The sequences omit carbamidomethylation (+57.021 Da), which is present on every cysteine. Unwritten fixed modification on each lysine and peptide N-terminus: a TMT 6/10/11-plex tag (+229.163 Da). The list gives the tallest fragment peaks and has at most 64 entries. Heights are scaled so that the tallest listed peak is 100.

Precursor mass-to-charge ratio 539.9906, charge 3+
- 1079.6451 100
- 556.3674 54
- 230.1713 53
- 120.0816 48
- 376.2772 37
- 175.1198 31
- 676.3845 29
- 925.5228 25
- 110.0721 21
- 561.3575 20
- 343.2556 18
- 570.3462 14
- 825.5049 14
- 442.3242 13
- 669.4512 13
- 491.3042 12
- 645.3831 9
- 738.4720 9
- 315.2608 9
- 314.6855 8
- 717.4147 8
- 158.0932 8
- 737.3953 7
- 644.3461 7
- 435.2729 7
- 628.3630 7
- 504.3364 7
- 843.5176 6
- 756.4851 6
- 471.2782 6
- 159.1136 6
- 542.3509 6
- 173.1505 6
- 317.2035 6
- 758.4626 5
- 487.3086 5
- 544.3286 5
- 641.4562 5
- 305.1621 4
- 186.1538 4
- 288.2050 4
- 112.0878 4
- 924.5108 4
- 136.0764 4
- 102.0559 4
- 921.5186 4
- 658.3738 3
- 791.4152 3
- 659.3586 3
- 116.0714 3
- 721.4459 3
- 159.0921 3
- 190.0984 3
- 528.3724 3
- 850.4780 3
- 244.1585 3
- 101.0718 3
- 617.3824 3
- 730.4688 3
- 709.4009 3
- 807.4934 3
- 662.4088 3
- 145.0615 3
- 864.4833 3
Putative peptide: IVNISSVN[+0.9840]GQK
Confidence: very strong, 99%
Alternatives: nothing close
Modifications: deamidation on N8; Theoretical neutral mass: 1616.9503 Da; Intensity explained: 43%; From protein: Acetoacetyl-CoA reductase (phaB, P14697); Position in protein: 135-145; Measured neutral mass: 1616.950 Da; Residues whose order the peaks leave open: none
Interpreted peaks:
376.2772 → y(1)+
504.3364 → y(2)+
561.3575 → y(3)+
676.3845 → y(4)+
343.2556 → b(1)+
442.3242 → b(2)+
556.3674 → b(3)+
669.4512 → b(4)+
756.4851 → b(5)+
843.5176 → b(6)+
487.3086 → y(2)-NH3+
244.1585 → y(2)-NH3++
544.3286 → y(3)-NH3+
658.3738 → y(4)-H2O+
659.3586 → y(4)-NH3+
738.4720 → b(5)-H2O+
825.5049 → b(6)-H2O+
315.2608 → a(1)+
528.3724 → a(3)+
641.4562 → a(4)+
101.0718 → Imm-Q
230.1713 → cleaved tag

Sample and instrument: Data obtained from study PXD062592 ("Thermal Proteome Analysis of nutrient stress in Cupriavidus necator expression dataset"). Source organism: Cupriavidus necator H16. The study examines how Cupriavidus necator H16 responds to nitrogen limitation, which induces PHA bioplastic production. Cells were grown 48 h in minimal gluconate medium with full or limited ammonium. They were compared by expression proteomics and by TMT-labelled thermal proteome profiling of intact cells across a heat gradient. Experimental condition: strain: H16; material: cells. The proteins underwent trypsin digestion. Run on Q Exactive. The software merged each recognised isotope cluster into one peak at charge 1.